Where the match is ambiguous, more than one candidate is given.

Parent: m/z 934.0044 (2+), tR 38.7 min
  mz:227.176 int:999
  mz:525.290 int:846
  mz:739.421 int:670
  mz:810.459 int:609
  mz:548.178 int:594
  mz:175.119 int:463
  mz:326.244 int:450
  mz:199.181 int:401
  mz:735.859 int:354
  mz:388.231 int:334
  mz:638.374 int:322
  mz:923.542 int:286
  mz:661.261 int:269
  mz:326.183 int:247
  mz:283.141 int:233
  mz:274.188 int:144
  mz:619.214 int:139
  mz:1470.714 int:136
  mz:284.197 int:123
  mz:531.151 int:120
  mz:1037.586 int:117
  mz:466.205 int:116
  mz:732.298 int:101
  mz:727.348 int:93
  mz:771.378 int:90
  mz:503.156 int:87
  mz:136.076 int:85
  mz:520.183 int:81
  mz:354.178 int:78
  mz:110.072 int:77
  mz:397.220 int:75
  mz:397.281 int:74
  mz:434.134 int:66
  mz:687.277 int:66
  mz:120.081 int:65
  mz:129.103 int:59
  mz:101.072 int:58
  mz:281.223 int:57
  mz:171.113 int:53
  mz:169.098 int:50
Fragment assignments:
m/z 227.18: b2
m/z 525.29: y4
m/z 739.42: y6
m/z 810.46: y7
m/z 548.18: PGQC[Trioxidation]N internal
m/z 175.12: y1
m/z 326.24: b3
m/z 199.18: a2
m/z 735.86: y13 2+
m/z 388.23: y3
m/z 638.37: y5
m/z 923.54: y8
m/z 661.26: PGQC[Trioxidation]NL internal
m/z 283.14: PGQ internal
m/z 274.19: y2
m/z 1470.71: y13
m/z 284.20: LVA internal
m/z 1037.59: y9
m/z 727.35: y13-NH3 2+
m/z 771.38: y14 2+
m/z 354.18: APGQ internal
m/z 110.07: imm. H
m/z 397.28: b4
m/z 434.13: PGQC[Trioxidation] internal
m/z 101.07: imm. Q
m/z 171.11: VA internal
m/z 169.10: AP internal
Best match: LLVAPGQC[Trioxidation]NLATIHNVR, probability 0.85
Modified residues: trioxidation on C8; Formula: C79H135N25O25S; Theoretical neutral mass: 1865.9782 Da; Error: +8.6 ppm; Intensity explained: 86%; Observed mass: 1865.994 Da; Order not fixed by the main ion series: P5-C8

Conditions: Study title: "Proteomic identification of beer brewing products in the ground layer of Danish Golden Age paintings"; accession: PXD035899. Sample details: material: painting ground layer (canvas). The proteins had been digested by trypsin. Precursors were fragmented using HCD; instrument: Q Exactive HF.